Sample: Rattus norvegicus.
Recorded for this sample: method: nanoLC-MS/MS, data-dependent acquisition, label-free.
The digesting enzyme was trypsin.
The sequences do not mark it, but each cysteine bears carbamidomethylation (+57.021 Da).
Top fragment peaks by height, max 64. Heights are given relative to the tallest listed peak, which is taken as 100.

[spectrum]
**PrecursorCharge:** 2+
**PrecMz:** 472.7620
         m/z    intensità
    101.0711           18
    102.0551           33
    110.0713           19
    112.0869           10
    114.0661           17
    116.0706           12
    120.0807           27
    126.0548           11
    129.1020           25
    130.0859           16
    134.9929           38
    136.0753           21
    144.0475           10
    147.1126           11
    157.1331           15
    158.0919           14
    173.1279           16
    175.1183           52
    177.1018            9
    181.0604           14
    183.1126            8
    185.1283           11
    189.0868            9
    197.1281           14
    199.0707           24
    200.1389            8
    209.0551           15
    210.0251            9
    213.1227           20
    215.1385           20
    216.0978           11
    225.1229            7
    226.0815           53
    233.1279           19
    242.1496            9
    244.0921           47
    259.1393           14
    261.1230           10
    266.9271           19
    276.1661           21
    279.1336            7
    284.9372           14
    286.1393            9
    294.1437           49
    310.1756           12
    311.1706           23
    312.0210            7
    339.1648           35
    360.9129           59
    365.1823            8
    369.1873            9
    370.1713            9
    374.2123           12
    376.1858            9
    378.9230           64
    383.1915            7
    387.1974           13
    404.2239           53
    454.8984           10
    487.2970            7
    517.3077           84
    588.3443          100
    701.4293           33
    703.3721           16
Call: ENLAIQTR (near certain)
Molecular formula: C39H69N13O14
Monoisotopic mass: 943.5087 Da
Precursor error: +0.8 ppm
Backbone bonds with an ion: 6 of 7
Protein's organism: Rattus norvegicus
Measured neutral mass: 943.509 Da
Annotated peaks: {"y5": 588.3443, "y4": 517.3077, "y3": 404.2239, "b2-18": 226.0815, "y1": 175.1183, "b2": 244.0921, "b3-18": 339.1648, "y6": 701.4293, "a1": 102.0551, "y2": 276.1661, "imm. Q": 101.0711, "int. LA-28": 157.1331, "y1-17": 158.0919, "y2-17": 259.1393, "y3-17": 387.1974, "a2": 216.0978, "int. LA": 185.1283, "imm. R-17": 112.0869, "int. IQ": 242.1496}